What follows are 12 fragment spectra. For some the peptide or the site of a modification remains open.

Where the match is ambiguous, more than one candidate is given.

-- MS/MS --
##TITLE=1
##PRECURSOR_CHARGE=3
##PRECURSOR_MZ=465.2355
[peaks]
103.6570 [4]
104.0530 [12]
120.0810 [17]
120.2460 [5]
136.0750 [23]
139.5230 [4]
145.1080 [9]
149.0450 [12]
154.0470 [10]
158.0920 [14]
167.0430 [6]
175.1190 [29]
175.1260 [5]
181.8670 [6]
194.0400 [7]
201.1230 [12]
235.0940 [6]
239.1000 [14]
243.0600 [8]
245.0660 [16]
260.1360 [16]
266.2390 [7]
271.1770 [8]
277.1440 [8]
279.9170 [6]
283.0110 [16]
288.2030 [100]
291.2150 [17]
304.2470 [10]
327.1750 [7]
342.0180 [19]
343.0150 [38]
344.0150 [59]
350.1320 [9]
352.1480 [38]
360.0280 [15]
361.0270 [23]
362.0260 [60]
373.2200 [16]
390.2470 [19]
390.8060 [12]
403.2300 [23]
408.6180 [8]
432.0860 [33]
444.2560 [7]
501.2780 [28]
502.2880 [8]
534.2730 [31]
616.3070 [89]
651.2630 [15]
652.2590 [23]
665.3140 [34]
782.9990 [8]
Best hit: (itraq4)-DLQDLMMDLR
Confidence: very strong
Ions assigned: M immonium at 104.0530, whole tag at 145.1080, y1-NH3 at 158.0920, y1 at 175.1190, b1 at 260.1360, y2-NH3 at 271.1770, y2 at 288.2030, b2 at 373.2200, y3 at 403.2300, b3 at 501.2780, y4 at 534.2730, b4 at 616.3070, y5 at 665.3140

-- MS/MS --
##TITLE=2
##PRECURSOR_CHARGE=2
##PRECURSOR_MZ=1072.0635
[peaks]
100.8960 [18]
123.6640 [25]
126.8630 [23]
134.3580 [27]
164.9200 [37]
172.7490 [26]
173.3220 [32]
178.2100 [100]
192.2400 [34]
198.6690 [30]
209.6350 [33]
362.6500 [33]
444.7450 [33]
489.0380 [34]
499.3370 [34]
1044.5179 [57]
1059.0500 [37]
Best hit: (itraq4)-NTLEGLLVDSMPSPEQLR
Confidence: weak
Ions assigned: y9 at 1044.5179

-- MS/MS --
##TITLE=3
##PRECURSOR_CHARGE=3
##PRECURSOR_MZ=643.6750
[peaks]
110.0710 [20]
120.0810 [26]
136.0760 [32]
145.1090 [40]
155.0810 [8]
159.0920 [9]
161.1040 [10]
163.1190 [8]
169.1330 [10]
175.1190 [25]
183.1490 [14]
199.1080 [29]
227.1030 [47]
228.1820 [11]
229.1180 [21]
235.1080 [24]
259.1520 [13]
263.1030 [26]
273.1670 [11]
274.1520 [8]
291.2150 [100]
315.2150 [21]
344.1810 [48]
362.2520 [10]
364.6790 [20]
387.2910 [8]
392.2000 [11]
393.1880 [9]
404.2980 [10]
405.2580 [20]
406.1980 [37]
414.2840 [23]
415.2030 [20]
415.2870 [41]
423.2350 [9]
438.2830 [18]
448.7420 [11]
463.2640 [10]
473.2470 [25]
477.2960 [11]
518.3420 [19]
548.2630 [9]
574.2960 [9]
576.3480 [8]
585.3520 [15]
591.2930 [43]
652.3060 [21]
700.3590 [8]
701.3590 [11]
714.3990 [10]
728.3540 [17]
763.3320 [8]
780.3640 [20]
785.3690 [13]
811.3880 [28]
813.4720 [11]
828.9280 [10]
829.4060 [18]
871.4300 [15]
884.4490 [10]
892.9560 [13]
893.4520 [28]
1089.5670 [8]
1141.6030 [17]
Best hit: (itraq4)-QFYINVEREEWK(itraq4)
Confidence: strong
Ions assigned: F immonium at 120.0810, Y immonium at 136.0760, whole tag at 145.1090, W immonium at 159.0920, b1 at 273.1670, y1 at 291.2150, y2 at 477.2960, b11-NH3 2+ at 811.3880, y11 2+ at 828.9280

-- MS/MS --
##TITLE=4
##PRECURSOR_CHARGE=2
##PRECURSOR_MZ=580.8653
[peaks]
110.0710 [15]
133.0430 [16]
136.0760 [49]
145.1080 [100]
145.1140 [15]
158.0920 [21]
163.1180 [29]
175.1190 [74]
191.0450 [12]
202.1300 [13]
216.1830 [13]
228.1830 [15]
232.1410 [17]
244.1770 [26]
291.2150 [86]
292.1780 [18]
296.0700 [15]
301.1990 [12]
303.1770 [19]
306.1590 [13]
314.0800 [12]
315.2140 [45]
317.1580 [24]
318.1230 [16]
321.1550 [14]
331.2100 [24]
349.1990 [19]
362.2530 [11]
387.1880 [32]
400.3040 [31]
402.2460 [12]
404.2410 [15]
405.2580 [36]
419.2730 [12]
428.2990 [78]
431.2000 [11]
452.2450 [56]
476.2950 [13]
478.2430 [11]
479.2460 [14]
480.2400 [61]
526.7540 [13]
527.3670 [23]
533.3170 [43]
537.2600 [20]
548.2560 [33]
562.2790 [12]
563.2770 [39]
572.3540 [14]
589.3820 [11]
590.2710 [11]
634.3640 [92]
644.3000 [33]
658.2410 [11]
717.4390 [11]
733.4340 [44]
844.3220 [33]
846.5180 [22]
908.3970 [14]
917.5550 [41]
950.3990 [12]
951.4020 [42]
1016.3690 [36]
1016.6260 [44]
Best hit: (itraq4)-VALVTGANK(itraq4)
Confidence: very strong
Ions assigned: whole tag at 145.1080, a1 at 216.1830, b1 at 244.1770, y1 at 291.2150, b2 at 315.2140, a3 at 400.3040, y2 at 405.2580, b3 at 428.2990, y3 at 476.2950, b4 at 527.3670, y4 at 533.3170, precursor-NH3 2+ at 572.3540, y5 at 634.3640, y6 at 733.4340, y7 at 846.5180, y8 at 917.5550

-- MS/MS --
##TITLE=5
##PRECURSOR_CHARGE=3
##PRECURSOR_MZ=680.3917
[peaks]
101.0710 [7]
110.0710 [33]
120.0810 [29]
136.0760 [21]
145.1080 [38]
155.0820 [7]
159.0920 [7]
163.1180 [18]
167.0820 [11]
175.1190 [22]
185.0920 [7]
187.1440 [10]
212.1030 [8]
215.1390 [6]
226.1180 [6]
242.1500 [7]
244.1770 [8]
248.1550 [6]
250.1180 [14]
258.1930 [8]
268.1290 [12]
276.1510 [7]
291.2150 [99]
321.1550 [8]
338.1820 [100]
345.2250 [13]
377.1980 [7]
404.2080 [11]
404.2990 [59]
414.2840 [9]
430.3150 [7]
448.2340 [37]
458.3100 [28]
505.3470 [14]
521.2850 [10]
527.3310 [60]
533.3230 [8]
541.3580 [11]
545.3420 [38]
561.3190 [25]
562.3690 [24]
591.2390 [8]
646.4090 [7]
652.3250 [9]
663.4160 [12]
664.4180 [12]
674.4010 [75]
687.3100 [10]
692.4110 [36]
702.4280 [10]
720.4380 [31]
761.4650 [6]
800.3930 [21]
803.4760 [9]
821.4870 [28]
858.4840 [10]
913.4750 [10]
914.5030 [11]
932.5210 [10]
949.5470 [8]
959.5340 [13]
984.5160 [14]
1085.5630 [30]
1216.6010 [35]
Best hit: (itraq4)-VTLSFPSTLQTGTGTLK(itraq4)
Confidence: very strong
Ions assigned: Q immonium at 101.0710, F immonium at 120.0810, whole tag at 145.1080, PS-H2O internal at 167.0820, PS internal at 185.0920, TL-CO internal at 187.1440, TL internal at 215.1390, LQ internal at 242.1500, b1 at 244.1770, y1 at 291.2150, b2 at 345.2250, y2 at 404.2990, a3 at 430.3150, b3 at 458.3100, y3 at 505.3470, b4-H2O at 527.3310, b4 at 545.3420, y4 at 562.3690, y5 at 663.4160, a5 at 664.4180, b5 at 692.4110, y6-H2O at 702.4280, y6 at 720.4380, y7-H2O at 803.4760, y7 at 821.4870, b7-H2O at 858.4840, y8-NH3 at 932.5210, y8 at 949.5470, b8-H2O at 959.5340

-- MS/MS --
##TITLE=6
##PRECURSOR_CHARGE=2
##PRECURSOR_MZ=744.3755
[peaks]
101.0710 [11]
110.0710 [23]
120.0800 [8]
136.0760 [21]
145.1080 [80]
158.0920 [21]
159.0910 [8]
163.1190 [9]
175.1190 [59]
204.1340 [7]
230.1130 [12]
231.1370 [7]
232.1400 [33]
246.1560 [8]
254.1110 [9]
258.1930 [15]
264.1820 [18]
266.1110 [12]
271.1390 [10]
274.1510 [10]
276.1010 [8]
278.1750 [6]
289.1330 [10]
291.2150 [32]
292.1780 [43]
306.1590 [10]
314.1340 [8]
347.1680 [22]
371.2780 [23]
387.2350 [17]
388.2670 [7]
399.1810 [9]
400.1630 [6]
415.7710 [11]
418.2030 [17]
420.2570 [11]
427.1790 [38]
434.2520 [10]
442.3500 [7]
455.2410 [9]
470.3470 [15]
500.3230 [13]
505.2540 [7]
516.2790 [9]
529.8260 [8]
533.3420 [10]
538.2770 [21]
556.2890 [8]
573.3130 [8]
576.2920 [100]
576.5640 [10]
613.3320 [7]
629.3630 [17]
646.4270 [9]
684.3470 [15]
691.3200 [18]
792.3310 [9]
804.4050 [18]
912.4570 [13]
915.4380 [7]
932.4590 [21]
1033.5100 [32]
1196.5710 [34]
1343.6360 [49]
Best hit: (itraq4)-FYTQLDAAQMR
Confidence: very strong
Ions assigned: Q immonium at 101.0710, F immonium at 120.0800, Y immonium at 136.0760, whole tag at 145.1080, y1-NH3 at 158.0920, y1 at 175.1190, TQ internal at 230.1130, a1 at 264.1820, AAQ internal at 271.1390, y2-NH3 at 289.1330, b1 at 292.1780, y2 at 306.1590, b2 at 455.2410, y4 at 505.2540, b3-H2O at 538.2770, b3 at 556.2890, y5 at 576.2920, b4 at 684.3470, y6 at 691.3200, y7 at 804.4050, b6 at 912.4570, y8-NH3 at 915.4380, y8 at 932.4590, y9 at 1033.5100, y10 at 1196.5710

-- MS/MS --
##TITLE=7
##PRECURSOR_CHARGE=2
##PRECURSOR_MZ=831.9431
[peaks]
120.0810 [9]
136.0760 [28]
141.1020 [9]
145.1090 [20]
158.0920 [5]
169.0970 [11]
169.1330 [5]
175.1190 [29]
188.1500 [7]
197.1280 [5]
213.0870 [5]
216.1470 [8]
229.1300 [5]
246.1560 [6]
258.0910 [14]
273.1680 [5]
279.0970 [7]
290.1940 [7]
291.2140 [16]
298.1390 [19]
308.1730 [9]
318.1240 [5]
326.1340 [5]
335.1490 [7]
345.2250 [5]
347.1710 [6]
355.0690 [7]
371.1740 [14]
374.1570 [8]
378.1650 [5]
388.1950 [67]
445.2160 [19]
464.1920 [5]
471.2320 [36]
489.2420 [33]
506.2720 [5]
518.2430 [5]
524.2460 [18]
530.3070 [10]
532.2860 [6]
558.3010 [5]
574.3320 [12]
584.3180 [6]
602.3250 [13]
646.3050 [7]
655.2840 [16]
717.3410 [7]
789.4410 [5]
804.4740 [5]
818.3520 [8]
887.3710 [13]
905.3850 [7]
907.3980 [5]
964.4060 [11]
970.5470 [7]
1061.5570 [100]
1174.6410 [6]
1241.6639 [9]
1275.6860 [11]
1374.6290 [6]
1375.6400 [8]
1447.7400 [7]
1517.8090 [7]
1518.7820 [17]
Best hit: (itraq4)-AGDTIPC(cam)IFQAVAR
Confidence: very strong
Ions assigned: F immonium at 120.0810, whole tag at 145.1090, y1-NH3 at 158.0920, y1 at 175.1190, a1 at 188.1500, b1 at 216.1470, y2-NH3 at 229.1300, y2 at 246.1560, PC(cam) internal at 258.0910, b2 at 273.1680, y3 at 345.2250, FQA internal at 347.1710, IPC(cam) internal at 371.1740, b3 at 388.1950, b4-H2O at 471.2320, b4 at 489.2420, PC(cam)IF internal at 518.2430, a5 at 574.3320, b5-H2O at 584.3180, b5 at 602.3250, PC(cam)IFQ internal at 646.3050, PC(cam)IFQA internal at 717.3410, y7 at 804.4740, y9 at 1061.5570, y10 at 1174.6410, y11 at 1275.6860, y13 at 1447.7400

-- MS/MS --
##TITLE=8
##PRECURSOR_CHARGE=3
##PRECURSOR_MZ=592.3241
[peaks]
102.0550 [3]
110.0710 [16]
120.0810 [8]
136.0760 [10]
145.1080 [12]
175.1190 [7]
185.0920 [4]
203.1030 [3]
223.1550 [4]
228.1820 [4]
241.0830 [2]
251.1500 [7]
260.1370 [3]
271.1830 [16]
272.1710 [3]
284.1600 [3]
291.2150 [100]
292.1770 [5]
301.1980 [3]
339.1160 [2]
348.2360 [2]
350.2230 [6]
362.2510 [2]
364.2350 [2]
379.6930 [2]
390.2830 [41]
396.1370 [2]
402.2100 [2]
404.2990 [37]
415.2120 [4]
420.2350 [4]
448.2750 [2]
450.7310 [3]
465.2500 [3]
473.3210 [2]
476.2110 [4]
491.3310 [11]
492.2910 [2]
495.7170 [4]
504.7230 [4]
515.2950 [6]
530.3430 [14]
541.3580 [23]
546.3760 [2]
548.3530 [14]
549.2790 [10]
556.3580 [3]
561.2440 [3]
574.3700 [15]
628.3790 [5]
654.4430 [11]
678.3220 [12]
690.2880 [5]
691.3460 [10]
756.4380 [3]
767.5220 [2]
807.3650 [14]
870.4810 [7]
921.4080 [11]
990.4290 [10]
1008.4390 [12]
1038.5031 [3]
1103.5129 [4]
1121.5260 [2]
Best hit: (itraq4)-FQEEENSLLHLK(itraq4)
Confidence: very strong
Ions assigned: E immonium at 102.0550, H immonium at 110.0710, F immonium at 120.0810, whole tag at 145.1080, LH-CO internal at 223.1550, LH internal at 251.1500, y3 2+ at 271.1830, y1 at 291.2150, b1 at 292.1770, LLH internal at 364.2350, y2 at 404.2990, b2 at 420.2350, y3 at 541.3580, b3 at 549.2790, y4 at 654.4430, b4 at 678.3220, y5 at 767.5220, b5 at 807.3650, b6 at 921.4080, b7-H2O at 990.4290, b7 at 1008.4390, b8-H2O at 1103.5129, b8 at 1121.5260

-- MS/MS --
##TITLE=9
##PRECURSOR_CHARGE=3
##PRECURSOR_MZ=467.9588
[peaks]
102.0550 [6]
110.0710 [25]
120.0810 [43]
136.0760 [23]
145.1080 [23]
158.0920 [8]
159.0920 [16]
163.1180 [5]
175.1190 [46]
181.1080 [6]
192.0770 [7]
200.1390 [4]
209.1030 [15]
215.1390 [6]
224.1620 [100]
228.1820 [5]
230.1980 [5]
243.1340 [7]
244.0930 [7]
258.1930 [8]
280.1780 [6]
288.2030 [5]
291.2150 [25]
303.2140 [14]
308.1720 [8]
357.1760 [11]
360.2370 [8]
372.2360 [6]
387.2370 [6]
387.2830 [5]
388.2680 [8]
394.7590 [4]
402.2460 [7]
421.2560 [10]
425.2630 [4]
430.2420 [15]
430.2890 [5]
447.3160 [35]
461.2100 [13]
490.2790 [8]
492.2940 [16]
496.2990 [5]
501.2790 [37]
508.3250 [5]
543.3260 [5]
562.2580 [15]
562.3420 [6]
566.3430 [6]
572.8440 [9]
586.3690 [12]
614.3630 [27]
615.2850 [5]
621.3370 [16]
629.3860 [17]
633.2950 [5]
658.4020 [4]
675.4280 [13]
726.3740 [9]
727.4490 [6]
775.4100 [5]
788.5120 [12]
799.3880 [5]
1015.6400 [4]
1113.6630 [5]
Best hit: (itraq4)-LENLLLDK(itraq4)R
Confidence: very strong
Ions assigned: E immonium at 102.0550, whole tag at 145.1080, y1-NH3 at 158.0920, y1 at 175.1190, y2 2+ at 224.1620, a1 at 230.1980, EN internal at 244.0930, b1 at 258.1930, ENL internal at 357.1760, b2 at 387.2370, y5 2+ at 394.7590, y2-NH3 at 430.2890, y2 at 447.3160, b3 at 501.2790, y7 2+ at 508.3250, y3 at 562.3420, y8 2+ at 572.8440, a4 at 586.3690, b4 at 614.3630, y4-NH3 at 658.4020, y4 at 675.4280, b5 at 727.4490, y5 at 788.5120, y7 at 1015.6400

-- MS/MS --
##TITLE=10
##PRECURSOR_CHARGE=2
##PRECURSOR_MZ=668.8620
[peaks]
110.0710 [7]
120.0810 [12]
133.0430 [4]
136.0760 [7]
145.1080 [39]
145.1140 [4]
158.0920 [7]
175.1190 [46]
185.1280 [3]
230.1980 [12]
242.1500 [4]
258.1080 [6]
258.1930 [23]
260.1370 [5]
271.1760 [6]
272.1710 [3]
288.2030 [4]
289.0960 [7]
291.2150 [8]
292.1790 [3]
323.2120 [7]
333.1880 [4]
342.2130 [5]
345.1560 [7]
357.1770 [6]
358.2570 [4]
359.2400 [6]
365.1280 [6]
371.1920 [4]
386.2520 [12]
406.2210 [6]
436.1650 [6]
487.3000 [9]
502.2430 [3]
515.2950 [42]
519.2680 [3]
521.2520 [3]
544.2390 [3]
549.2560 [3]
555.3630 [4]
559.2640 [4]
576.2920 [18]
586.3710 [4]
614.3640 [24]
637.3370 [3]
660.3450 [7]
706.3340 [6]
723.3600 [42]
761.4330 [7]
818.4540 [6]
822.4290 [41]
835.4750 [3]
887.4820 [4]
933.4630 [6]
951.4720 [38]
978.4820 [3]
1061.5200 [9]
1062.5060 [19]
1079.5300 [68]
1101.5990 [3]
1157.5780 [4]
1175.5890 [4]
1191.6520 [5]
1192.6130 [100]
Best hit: (itraq4)-LQEVFGC(cam)AIR
Confidence: very strong
Ions assigned: F immonium at 120.0810, C(cam) immonium at 133.0430, whole tag at 145.1080, y1-NH3 at 158.0920, y1 at 175.1190, AI internal at 185.1280, a1 at 230.1980, QE internal at 258.1080, b1 at 258.1930, y2-NH3 at 271.1760, y2 at 288.2030, GC(cam)A internal at 289.0960, y3-NH3 at 342.2130, QEV internal at 357.1770, a2 at 358.2570, y3 at 359.2400, FGC(cam) internal at 365.1280, b2 at 386.2520, FGC(cam)A internal at 436.1650, a3 at 487.3000, y4-NH3 at 502.2430, b3 at 515.2950, y4 at 519.2680, y5-NH3 at 559.2640, y5 at 576.2920, a4 at 586.3710, b4 at 614.3640, precursor-NH3 2+ at 660.3450, y6-NH3 at 706.3340, y6 at 723.3600, b5 at 761.4330, b6 at 818.4540, y7 at 822.4290, y8-H2O at 933.4630, y8 at 951.4720, b7 at 978.4820, y9-H2O at 1061.5200, y9-NH3 at 1062.5060, y9 at 1079.5300

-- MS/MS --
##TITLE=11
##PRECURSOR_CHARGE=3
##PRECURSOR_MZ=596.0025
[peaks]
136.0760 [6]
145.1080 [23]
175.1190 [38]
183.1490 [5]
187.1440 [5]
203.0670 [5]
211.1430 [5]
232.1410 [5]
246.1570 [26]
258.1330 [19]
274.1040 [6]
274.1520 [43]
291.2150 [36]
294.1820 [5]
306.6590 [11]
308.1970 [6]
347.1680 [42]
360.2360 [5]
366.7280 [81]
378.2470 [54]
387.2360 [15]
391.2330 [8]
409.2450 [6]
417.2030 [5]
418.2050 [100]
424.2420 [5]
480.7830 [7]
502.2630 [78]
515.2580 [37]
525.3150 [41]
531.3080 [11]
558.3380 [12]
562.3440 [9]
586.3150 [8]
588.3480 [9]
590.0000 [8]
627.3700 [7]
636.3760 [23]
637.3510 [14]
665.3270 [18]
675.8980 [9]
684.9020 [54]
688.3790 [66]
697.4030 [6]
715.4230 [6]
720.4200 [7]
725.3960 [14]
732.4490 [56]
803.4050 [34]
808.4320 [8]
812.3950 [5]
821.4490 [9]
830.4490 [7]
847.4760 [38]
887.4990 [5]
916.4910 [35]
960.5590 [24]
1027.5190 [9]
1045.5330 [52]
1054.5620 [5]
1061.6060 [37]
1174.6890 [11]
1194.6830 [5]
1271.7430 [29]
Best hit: (itraq4)-ESSLVIPEK(itraq4)PQDR
Confidence: strong
Ions assigned: whole tag at 145.1080, y1 at 175.1190, a1 at 246.1570, y4 2+ at 258.1330, b1 at 274.1520, y3 at 418.2050, y4 at 515.2580, precursor-H2O 3+ at 590.0000, b9-H2O 2+ at 627.3700, b9 2+ at 636.3760, b10-H2O 2+ at 675.8980, b10 2+ at 684.9020, y6 at 916.4910, b9 at 1271.7430

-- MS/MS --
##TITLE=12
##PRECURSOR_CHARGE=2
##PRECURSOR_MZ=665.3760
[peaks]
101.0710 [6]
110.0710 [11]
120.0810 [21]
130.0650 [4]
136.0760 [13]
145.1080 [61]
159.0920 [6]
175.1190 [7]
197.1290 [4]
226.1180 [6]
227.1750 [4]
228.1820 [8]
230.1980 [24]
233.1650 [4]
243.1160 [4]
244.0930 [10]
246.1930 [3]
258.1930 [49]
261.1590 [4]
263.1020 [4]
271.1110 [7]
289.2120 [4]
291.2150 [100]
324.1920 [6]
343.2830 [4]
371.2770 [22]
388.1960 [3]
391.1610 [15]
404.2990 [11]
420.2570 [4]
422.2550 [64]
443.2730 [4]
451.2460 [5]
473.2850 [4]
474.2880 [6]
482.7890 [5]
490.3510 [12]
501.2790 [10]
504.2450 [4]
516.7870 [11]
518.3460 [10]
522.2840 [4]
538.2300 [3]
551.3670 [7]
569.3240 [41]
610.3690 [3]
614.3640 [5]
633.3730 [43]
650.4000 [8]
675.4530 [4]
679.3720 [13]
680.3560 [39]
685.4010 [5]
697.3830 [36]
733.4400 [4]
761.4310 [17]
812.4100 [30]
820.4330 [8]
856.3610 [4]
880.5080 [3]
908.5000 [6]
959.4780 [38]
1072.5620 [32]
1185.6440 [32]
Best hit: (itraq4)-LLFDQFMK(itraq4)
Confidence: very strong
Ions assigned: Q immonium at 101.0710, F immonium at 120.0810, whole tag at 145.1080, a1 at 230.1980, LF-CO internal at 233.1650, DQ internal at 244.0930, b1 at 258.1930, LF internal at 261.1590, FD internal at 263.1020, y1 at 291.2150, a2 at 343.2830, b2 at 371.2770, FDQ internal at 391.1610, y2 at 422.2550, a3 at 490.3510, LFDQ internal at 504.2450, b3 at 518.3460, FDQF internal at 538.2300, y3 at 569.3240, b4 at 633.3730, y4-H2O at 679.3720, y4-NH3 at 680.3560, y4 at 697.3830, a5 at 733.4400, b5 at 761.4310, y5 at 812.4100, a6 at 880.5080, b6 at 908.5000, y6 at 959.4780, y7 at 1072.5620

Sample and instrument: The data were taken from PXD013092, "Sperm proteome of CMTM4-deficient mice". Sample from Mus musculus. Conditions of this sample: material: sperm; itraq mix: Cmtm4 knockout and wild type. The sample was digested using trypsin. Spectrometer: Q Exactive.